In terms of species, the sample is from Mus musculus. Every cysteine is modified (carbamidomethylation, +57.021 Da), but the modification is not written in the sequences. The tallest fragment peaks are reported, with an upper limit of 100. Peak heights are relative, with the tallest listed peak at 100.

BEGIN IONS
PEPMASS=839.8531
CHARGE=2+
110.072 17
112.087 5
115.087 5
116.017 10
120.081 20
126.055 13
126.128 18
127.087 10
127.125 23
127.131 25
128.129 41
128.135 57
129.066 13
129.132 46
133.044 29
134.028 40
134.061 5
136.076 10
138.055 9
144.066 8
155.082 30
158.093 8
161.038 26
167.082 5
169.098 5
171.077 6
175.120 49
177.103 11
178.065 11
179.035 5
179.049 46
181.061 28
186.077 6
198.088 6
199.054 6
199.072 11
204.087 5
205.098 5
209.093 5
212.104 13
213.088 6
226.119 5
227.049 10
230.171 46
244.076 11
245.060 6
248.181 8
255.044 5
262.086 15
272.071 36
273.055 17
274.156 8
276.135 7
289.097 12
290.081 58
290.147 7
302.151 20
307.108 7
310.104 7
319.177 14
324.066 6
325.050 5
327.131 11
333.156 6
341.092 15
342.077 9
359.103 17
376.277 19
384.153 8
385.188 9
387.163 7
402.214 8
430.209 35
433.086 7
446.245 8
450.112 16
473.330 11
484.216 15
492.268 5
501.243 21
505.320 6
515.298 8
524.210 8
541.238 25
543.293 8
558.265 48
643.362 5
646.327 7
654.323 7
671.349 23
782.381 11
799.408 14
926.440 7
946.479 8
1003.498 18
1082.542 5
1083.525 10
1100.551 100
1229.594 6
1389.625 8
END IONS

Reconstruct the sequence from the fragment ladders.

In neutral form, the 2+ precursor at m/z 839.8531 has a mass of 1677.692 Da.

The y-ion series, read from the C-terminus, with a start of 19.018 (water plus a proton):
y1 175.120: +156.102 = R
y2 290.147: +115.027 = a mass that would fit D
y4 501.243: +211.096 = a gap that may be N + P (this step gives no order)
y5 558.265: +57.022 = G
y6 671.349: +113.084 = L/I
y7 799.408: +128.059 = Q
y8 946.479: +147.071 = F
y9 1003.498: +57.019 = G
y10 1100.551: +97.053 = P
y11 1229.594: +129.043 = E
y12 1389.625: +160.031 = C(+57.02)
Going from the last y ion to the whole peptide (MH+): 289.07 = a gap that may be C(+57.02) + E (this step gives no order)

b-ion ladder, read starting at the N-terminus, from a single proton (1.007):
b2 290.081: +289.074 = a gap that may be C(+57.02) + E (this step gives no order)
b3 450.112: +160.031 = C(+57.02)

The steps fix (289.074 Da)CEPGFQLG(211.096 Da)(115.027 Da)R, where a mass stands for residues that they leave open. Mass does not tell L from I, so L stands for either.

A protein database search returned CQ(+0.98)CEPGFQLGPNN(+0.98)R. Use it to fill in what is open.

289.074 = C(+57.02)Q(+0.98) (calculated 289.073)
211.096 = PN (calculated 211.096)
115.027 = N(+0.98) (calculated 115.027)
Calculated mass 1677.688 Da; observed 1677.692 Da.

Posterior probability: 98%
Ion assignments:
175.120 y1+
290.147 y2+
501.243 y4+
558.265 y5+
671.349 y6+
799.408 y7+
946.479 y8+
1003.498 y9+
1100.551 y10+
1229.594 y11+
1389.625 y12+
290.081 b2+
450.112 b3+
158.093 y1-NH3+
387.163 y3-NH3+
484.216 y4-NH3+
541.238 y5-NH3+
654.323 y6-NH3+
782.381 y7-NH3+
1083.525 y10-NH3+
272.071 b2-H2O+
273.055 b2-NH3+
433.086 b3-NH3+
133.044 a1+
262.086 a2+
302.151 PGF internal
327.131 PNN(+0.98) internal
333.156 GFQ internal
384.153 GPNN(+0.98) internal
430.209 PGFQ internal
446.245 GFQL internal
543.293 PGFQL internal
112.087 immonium R-NH3
120.081 immonium F